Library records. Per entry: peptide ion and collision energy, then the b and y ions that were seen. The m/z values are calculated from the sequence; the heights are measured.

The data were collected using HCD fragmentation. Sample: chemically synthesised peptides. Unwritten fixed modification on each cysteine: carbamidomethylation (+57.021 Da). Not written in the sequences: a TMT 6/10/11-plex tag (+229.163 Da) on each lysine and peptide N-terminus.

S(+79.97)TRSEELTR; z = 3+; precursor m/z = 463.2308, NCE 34
175.119|610 = y1
276.167|180 = y2
327.662|300 = b3(2+)
371.178|30 = b4(2+)
389.251|370 = y3
397.169|290 = b1
435.700|80 = b5(2+)
445.738|130 = y7(2+)
496.262|1000 = y8(2+)
500.221|240 = b6(2+)
518.293|390 = y4
556.763|90 = b7(2+)
647.336|190 = y5
734.368|540 = y6

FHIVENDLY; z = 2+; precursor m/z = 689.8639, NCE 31
182.081|40 = y1
295.165|30 = y2
363.729|110 = b4(2+)
377.239|40 = b1
428.250|170 = b5(2+)
485.271|100 = b6(2+)
514.298|330 = b2
542.785|1000 = b7(2+)
599.327|60 = b8(2+)
627.382|310 = b3
726.450|210 = b4
855.493|70 = b5
969.536|30 = b6
1084.562|140 = b7

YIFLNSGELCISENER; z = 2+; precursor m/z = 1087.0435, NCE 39
175.119|290 = y1
304.162|60 = y2
393.234|1000 = b1
418.204|170 = y3
506.318|590 = b2
547.247|50 = y4
634.279|100 = y5
653.386|440 = b3
747.363|60 = y6
766.470|170 = b4
880.513|110 = b5
907.394|40 = y7
967.545|30 = b6
1020.478|90 = y8
1024.567|30 = b7
1153.609|70 = b8
1206.542|50 = y10
1266.693|30 = b9
1293.574|80 = y11
1407.617|50 = y12
1520.701|40 = y13
1667.769|30 = y14

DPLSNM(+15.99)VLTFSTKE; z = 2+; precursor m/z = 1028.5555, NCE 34
345.197|1000 = b1
442.250|80 = b2
505.318|140 = y2
555.334|160 = b3
606.366|120 = y3
642.366|90 = b4
693.398|210 = y4
756.409|110 = b5
840.466|200 = y5
856.461|20 = y13(2+)
903.444|40 = b6
941.514|210 = y6
955.029|20 = b13(2+)
1002.513|30 = b7
1054.598|170 = y7
1115.597|20 = b8
1153.667|80 = y8
1216.645|10 = b9
1300.702|10 = y9
1711.914|20 = y13

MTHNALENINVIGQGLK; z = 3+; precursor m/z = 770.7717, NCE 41
300.162|150 = b3(2+)
357.184|840 = b4(2+)
361.211|60 = b1
376.276|370 = y1
392.702|1000 = b5(2+)
449.244|210 = b6(2+)
462.258|100 = b2
489.360|90 = y2
513.766|260 = b7(2+)
546.381|300 = y3
570.787|320 = b8(2+)
599.317|180 = b3
627.329|90 = b9(2+)
674.440|70 = y4
684.351|40 = b10(2+)
713.360|140 = b4
731.461|340 = y5
784.397|160 = b5
844.545|140 = y6
897.481|60 = b6
943.614|20 = y7
1026.524|50 = b7
1057.657|30 = y8
1140.567|30 = b8

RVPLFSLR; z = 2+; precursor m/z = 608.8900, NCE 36
175.119|1000 = y1
288.203|80 = y2
348.242|60 = b4(2+)
375.235|50 = y3
386.271|460 = b1
421.776|80 = b5(2+)
465.292|210 = b6(2+)
485.340|80 = b2
521.834|210 = b7(2+)
582.393|10 = b3
635.388|20 = y5
695.477|40 = b4
732.440|430 = y6
831.509|540 = y7
842.545|70 = b5
929.577|190 = b6
1042.661|410 = b7

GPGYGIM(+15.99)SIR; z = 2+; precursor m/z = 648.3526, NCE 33
175.119|1000 = y1
287.192|540 = b1
288.203|200 = y2
375.235|140 = y3
505.260|80 = y9(2+)
604.329|230 = b4
661.351|450 = b5
774.435|400 = b6
921.470|70 = b7
1008.502|70 = b8
1009.514|130 = y9
1121.586|70 = b9

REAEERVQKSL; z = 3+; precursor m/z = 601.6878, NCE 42
132.102|21 = y1
219.134|52 = y2
358.200|52 = b4(2+)
386.271|219 = b1
422.722|31 = b5(2+)
480.314|271 = y6(2+)
500.772|177 = b6(2+)
515.314|115 = b2
544.835|1000 = y7(2+)
550.307|146 = b7(2+)
576.392|260 = y3
586.351|104 = b3
614.336|83 = b8(2+)
644.875|125 = y9(2+)
704.450|240 = y4
709.396|229 = y10(2+)
715.394|469 = b4
792.965|42 = b9(2+)
803.519|229 = y5
844.436|146 = b5

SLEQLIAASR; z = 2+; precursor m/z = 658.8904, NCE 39
175.119|706 = y1
262.151|118 = y2
317.202|471 = b1
333.188|118 = y3
404.225|235 = y4
430.286|294 = b2
517.309|177 = y5
559.329|529 = b3
630.393|235 = y6
687.387|1000 = b4
758.452|353 = y7
800.472|1000 = b5
887.495|235 = y8
913.556|294 = b6
984.593|177 = b7
1000.579|177 = y9
1055.630|118 = b8